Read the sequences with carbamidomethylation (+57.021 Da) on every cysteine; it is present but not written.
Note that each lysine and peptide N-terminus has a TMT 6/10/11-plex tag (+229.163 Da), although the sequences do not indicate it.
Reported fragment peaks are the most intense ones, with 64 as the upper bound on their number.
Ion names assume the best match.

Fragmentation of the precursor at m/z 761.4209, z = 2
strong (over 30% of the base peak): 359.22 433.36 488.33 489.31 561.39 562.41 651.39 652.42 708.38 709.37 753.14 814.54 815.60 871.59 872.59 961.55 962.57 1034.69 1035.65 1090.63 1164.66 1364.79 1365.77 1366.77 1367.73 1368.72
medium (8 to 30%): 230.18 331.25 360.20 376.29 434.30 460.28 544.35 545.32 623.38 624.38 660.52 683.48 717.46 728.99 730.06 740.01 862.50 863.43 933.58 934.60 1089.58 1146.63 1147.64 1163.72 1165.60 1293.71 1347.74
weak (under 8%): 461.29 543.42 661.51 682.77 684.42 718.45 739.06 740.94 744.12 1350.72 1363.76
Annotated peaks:
a1: 331.25
b1: 359.22
b1 iso1: 360.20
y1: 376.29
y2: 433.36
y2 iso1: 434.30
a2: 460.28
b2: 488.33
b2 iso1: 489.31
y3-H2O: 543.42
y3-NH3: 544.35
y3-NH3 iso1: 545.32
y3: 561.39
a3: 623.38
b3: 651.39
y4: 660.52
b4: 708.38
y5: 717.46
y6: 814.54
b6: 862.50
y7: 871.59
a7: 933.58
b7: 961.55
y8: 1034.69
b8: 1089.58
b9: 1146.63
y9: 1163.72
Top hit: EEYGPGVQGK
Assignment confidence: firm
Could also be: none
PTMs: only the fixed ones
Molecular formula: C62[13C]8H110N14[15N]2O21
Matched intensity: 42%
Bonds covered: 9 of 9
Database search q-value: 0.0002
Source protein: Centrosomal protein POC5 (POC5, Q8NA72)
Protein's organism: Homo sapiens
Order not shown by the fragments: none

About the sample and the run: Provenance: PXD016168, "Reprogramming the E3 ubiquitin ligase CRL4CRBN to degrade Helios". Organism(s): Homo sapiens. Digestion of the proteins employed trypsin. Instrument = Orbitrap Fusion Lumos; fragmentation = CID. Fragments were measured at unit resolution, so match them within 0.5 m/z.